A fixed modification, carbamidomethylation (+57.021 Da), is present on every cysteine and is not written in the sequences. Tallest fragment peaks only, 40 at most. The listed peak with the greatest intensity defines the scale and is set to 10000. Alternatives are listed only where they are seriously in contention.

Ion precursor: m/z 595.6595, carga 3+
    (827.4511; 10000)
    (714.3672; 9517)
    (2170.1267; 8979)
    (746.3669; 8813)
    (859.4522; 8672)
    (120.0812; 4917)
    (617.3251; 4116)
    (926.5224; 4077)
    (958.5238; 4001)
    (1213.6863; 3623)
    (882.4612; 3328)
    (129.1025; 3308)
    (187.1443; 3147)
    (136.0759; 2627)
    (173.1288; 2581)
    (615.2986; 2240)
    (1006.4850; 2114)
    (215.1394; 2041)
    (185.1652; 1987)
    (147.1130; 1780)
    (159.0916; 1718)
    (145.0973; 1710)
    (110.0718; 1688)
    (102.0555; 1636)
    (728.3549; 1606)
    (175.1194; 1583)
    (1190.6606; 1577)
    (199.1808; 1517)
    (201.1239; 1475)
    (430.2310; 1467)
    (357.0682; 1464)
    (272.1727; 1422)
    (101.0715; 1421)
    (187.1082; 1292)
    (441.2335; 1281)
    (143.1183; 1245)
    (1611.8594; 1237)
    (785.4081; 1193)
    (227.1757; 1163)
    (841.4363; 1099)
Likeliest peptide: KLEEDVIVLEDQNLK
Confidence: very strong
Close rivals: none close
PTMs: none
Theoretical neutral mass: 1783.9567 Da
Mass error: -0.0 ppm
Share of listed intensity explained: 53%
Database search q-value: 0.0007
Protein: Myosin-9 (MYH9, P14105)
Protein's organism: Gallus gallus
Precursor neutral mass: 1783.957 Da
Residues the ladder does not order: K1-D5, D11-L14
What each peak is:
y1	147.1130
y5	617.3251
y6	746.3669
y7	859.4522
y7++	430.2310
y8	958.5238
b5	615.2986
b6	714.3672
b7	827.4511
b8	926.5224
y1-H2O	129.1025
y6-H2O	728.3549
y7-H2O	841.4363
immonium Q	101.0715
immonium E	102.0555

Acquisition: The sample comes from Gallus gallus. The study compares the protein composition of mitotic chromosome scaffolds from chicken cells with the condensin subunit SMC2 switched on or off. It uses SILAC labelling so that both conditions are mixed and quantified within the same runs. Sample conditions: material: mitotic chromosome scaffold; silac mix: SMC2 on versus SMC2 off. Enzyme: trypsin. Analysis was carried out on LTQ Orbitrap Velos.